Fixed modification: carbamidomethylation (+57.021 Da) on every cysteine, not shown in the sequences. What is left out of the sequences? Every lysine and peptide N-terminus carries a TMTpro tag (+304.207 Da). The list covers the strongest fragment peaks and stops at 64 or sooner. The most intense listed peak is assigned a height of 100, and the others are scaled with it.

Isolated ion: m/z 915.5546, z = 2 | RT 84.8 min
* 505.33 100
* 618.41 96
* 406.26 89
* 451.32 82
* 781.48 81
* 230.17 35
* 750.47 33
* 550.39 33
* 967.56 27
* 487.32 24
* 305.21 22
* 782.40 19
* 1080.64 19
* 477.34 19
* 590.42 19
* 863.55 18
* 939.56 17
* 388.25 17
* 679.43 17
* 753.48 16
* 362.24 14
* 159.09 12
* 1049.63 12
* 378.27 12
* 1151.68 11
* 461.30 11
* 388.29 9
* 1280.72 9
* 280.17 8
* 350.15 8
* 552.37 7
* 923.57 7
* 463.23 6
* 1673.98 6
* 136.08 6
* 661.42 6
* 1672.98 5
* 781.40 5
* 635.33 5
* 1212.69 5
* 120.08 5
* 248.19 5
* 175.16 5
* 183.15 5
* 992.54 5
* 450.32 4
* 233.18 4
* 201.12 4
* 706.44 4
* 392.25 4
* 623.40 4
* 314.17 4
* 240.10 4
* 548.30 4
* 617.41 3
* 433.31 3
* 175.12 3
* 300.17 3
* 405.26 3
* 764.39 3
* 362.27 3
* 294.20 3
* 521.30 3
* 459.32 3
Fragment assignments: 451.32 [y1], 550.39 [y2], 679.43 [y3], 750.47 [y4], 863.55 [y5], 1049.63 [y6], 1212.69 [y7], 406.26 [b1], 505.33 [b2], 618.41 [b3], 781.48 [b4], 967.56 [b5], 1080.64 [b6], 1151.68 [b7], 1280.72 [b8], 433.31 [y1-H2O], 661.42 [y3-H2O], 487.32 [b2-H2O], 378.27 [a1], 477.34 [a2], 590.42 [a3], 753.48 [a4], 939.56 [a5], 300.17 [int(WL)], 314.17 [int(LAE)], 350.15 [int(YW)], 463.23 [int(IYW)], 136.08 [Imm-Y], 159.09 [Imm-W], 305.21 [tag ion]
Interpretation: TVIYWLAEVK [almost certain]
Monoisotopic mass: 1829.0948 Da
Mass error: -0.1 ppm
Share of listed intensity explained: 78%
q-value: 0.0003
Source protein: Bis(5'-nucleosyl)-tetraphosphatase [asymmetrical] (Nudt2, Q6PEC0)
Location: 90-99
Taxon: Rattus norvegicus
Neutral mass: 1829.095 Da
Stretches of unproven order: none

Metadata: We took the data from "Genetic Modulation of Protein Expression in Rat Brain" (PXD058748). This sample is of Rattus norvegicus origin. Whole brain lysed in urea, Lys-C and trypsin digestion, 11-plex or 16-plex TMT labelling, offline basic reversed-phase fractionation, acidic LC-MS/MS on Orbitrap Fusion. Recorded for this sample: material: whole brain. enzyme=trypsin. The instrument was Orbitrap Fusion, and the fragmentation method was HCD.